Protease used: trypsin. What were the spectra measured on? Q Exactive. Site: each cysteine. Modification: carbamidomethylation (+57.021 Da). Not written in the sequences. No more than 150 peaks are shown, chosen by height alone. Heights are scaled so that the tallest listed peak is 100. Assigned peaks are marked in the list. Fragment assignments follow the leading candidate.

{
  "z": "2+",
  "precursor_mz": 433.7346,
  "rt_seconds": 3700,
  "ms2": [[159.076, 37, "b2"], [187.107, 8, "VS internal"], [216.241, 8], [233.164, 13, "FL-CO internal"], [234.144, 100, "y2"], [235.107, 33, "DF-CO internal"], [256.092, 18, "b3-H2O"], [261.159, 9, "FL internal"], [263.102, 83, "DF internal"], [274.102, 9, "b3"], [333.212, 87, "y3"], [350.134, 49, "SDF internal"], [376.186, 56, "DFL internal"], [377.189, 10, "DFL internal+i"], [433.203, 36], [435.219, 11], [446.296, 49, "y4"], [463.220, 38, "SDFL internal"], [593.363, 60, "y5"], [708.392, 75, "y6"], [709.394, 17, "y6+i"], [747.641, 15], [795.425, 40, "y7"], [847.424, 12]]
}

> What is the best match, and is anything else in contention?
ASDFLVSK [near certain, 99%]